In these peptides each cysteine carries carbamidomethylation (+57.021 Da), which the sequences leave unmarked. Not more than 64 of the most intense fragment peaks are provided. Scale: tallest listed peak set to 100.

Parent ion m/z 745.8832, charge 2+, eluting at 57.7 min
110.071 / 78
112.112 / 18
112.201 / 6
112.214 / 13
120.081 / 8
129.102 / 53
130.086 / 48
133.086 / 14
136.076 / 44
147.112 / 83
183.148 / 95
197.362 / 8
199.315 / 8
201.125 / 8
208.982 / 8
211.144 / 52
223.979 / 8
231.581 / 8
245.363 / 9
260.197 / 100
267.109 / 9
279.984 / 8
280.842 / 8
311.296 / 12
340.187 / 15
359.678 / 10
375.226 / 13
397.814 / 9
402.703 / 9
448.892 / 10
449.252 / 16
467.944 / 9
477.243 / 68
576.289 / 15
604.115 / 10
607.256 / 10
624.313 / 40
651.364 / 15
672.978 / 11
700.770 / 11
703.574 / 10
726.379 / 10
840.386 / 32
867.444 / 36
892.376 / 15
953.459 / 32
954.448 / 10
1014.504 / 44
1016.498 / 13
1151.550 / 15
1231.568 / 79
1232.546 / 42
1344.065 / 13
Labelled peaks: y1 +K = 147.112, y2 +I = 260.197, y3 +D = 375.226, y5 +LY = 651.364, y7 +TD = 867.444, y8 +F = 1014.504, y9++ +H = 576.289, b2 +(+26)-AL = 211.144, b3 +E = 340.187, b4 +H = 477.243, b5 +F = 624.313, b7 +TD = 840.386, b8 +L = 953.459, b10 +YD = 1231.568, y1-H2O = 129.102, y1-NH3 = 130.086, a2 = 183.148, a4 = 449.252, int. EH = 267.109, imm H = 110.071, imm F = 120.081, imm Y = 136.076
Putative peptide: (+26)-ALEHFTDLYDIK (85%)
Calculated monoisotopic mass: 1489.7453 Da | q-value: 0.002

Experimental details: The sample originates from Mus musculus. Conditions of this sample: medium: heavy lysine (13C6-lysine) diet. The digest was prepared with trypsin. Mass spectrometer Q Exactive, fragmentation HCD.